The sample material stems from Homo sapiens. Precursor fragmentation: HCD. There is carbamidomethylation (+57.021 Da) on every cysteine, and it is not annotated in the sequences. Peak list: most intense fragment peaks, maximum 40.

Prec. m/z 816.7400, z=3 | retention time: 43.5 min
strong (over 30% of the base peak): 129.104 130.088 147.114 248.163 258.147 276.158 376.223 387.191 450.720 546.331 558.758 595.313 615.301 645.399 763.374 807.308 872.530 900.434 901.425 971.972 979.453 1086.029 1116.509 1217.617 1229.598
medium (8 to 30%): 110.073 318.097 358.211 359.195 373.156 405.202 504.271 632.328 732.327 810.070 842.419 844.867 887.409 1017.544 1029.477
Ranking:
#1 QKITTMQ[Deamidated]KCVISEHMQVEEK, tentative
#2 Q[Deamidated]KITTMQKCVISEHMQVEEK, speculative
#3 QKITTMQKCVISEHMQVEEK as its M+1 isotope, speculative
Protein: Gasdermin-E (GSDME, O60443)
Protein positions: 160-179
Organism: Homo sapiens
Fragment annotation, assuming the first:
110.073: imm(H)
129.104: y1-H2O
130.088: y1-NH3
147.114: y1
258.147: y2-H2O
276.158: y2
387.191: y3-H2O
405.202: y3
450.720: y7^2+
504.271: y4
558.758: y9^2+
615.301: y10^2+
632.328: y5
763.374: y6
900.434: y7
1029.477: y8
1116.509: y9
1229.598: y10